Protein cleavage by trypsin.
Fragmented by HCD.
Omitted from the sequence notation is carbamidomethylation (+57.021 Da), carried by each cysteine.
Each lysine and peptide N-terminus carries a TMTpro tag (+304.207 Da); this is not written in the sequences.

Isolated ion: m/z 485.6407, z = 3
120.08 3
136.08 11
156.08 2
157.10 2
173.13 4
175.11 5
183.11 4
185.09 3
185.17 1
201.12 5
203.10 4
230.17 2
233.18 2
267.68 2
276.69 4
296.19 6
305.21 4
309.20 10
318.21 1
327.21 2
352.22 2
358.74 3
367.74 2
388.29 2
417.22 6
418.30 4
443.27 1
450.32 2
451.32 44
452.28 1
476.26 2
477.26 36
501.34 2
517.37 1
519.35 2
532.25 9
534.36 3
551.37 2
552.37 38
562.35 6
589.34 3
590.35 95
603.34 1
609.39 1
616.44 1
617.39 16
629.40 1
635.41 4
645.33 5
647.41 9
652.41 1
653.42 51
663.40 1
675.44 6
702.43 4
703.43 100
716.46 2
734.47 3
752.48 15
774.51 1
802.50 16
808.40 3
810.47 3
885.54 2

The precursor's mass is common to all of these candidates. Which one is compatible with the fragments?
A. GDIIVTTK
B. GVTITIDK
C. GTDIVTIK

It is A, GDIIVTTK. The number of matched b and y ions is 10 for A, 3 for B and 1 for C.

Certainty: 99%
Ion assignments: 173.13 is VT-CO internal | 175.11 is TT-CO internal | 183.11 is VT-H2O internal | 185.09 is TT-H2O internal | 201.12 is VT internal | 203.10 is TT internal | 267.68 is y2-H2O++ | 276.69 is y2++ | 305.21 is cleaved tag | 318.21 is y3-H2O++ | 327.21 is y3++ | 367.74 is y4-H2O++ | 451.32 is y1 | 477.26 is b2 | 534.36 is y2-H2O | 552.37 is y2 | 562.35 is a3 | 590.35 is b3 | 635.41 is y3-H2O | 653.42 is y3 | 675.44 is a4 | 703.43 is b4 | 734.47 is y4-H2O | 752.48 is y4 | 774.51 is a5 | 802.50 is b5 | 885.54 is b6-H2O